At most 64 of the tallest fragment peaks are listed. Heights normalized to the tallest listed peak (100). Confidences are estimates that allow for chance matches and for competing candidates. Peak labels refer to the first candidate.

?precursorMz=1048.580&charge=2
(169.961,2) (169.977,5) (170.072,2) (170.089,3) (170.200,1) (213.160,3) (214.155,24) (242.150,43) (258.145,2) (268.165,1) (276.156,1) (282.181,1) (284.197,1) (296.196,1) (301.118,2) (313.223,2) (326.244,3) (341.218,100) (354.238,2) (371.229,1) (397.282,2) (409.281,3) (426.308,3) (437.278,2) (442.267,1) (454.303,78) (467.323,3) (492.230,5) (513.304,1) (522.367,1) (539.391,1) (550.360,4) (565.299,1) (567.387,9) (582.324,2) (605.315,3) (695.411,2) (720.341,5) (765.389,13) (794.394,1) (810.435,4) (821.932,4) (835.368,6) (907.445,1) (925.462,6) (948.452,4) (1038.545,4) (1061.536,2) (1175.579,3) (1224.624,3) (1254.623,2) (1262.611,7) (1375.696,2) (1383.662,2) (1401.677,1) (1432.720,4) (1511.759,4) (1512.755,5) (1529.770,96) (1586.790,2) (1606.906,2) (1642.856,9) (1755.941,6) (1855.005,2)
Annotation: 276.156 -> y2 | 492.230 -> y4 | 605.315 -> y5 | 720.341 -> y6 | 835.368 -> y7 | 948.452 -> y8 | 1061.536 -> y9 | 1175.579 -> y10 | 1262.611 -> y11 | 1375.696 -> y12 | 1432.720 -> y13 | 1529.770 -> y14 | 765.389 -> y14²⁺ | 1642.856 -> y15 | 821.932 -> y15²⁺ | 1755.941 -> y16 | 1855.005 -> y17 | 242.150 -> b2 | 341.218 -> b3 | 454.303 -> b4 | 567.387 -> b5 | 258.145 -> y2-H2O | 1511.759 -> y14-H2O | 1512.755 -> y14-NH3 | 214.155 -> a2 | 313.223 -> a3 | 426.308 -> a4 | 539.391 -> a5 | 213.160 -> int. LV | 268.165 -> int. LPG | 326.244 -> int. LVL | 582.324 -> int. PGLSNL
Leading candidate: (cam)-ALVLLPGLSNLIDDISEEK [0.65]
Measured neutral mass: 2095.145 Da

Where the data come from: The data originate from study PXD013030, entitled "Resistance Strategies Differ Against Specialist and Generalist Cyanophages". Experimental condition: organism: Synechococcus; treatment: cyanophage infection. The protein sample was treated with trypsin for digestion. The instrument in this experiment was Q Exactive; ions were fragmented by HCD.